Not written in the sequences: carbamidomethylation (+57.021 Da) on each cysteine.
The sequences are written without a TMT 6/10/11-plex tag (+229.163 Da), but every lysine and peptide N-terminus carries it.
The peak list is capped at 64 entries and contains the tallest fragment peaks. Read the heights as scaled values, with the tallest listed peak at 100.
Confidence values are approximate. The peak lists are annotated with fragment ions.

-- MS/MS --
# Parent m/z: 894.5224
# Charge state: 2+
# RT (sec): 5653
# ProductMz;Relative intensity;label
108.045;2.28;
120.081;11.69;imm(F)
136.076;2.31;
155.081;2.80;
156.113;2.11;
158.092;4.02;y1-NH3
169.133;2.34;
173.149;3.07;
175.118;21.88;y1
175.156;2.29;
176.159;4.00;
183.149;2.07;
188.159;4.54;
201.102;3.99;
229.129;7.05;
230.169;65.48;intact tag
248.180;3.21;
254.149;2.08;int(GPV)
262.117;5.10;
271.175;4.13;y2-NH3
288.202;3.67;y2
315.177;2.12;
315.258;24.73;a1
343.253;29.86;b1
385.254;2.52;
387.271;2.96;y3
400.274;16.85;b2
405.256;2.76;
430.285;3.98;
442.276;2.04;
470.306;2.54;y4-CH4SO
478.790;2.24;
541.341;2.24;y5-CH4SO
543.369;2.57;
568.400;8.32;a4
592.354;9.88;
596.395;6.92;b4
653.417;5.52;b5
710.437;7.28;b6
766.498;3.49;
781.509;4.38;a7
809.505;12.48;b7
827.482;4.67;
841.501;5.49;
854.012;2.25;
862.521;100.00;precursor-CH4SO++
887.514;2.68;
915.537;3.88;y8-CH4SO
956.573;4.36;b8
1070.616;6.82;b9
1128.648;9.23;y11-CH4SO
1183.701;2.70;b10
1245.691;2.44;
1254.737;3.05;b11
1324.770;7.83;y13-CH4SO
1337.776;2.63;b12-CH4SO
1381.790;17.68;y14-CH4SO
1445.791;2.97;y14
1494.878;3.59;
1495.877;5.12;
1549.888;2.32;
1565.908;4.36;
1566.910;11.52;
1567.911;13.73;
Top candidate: LGPVGGVFNLAM[+15.9949]VLR (firm, 99%)
Modifications: oxidation on M12; Chemical formula: C79[13C]4H139N20[15N]O20S; Theoretical neutral mass: 1787.0331 Da; Mass error: -1.6 ppm; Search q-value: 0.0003; Protein match: Fatty acid synthase (Fasn, P19096); Neutral mass: 1787.030 Da

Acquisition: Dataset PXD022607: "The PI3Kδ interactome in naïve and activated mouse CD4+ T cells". Sample organism: Mus musculus. Conditions of this sample: material: CD4+ T cell blasts; extract: streptavidin affinity purification; mixed: p110δ-AviTag vs control pull-down, unstimulated vs TCR-stimulated. Protease: trypsin. The spectra come from Q Exactive Plus, and fragmentation was by HCD.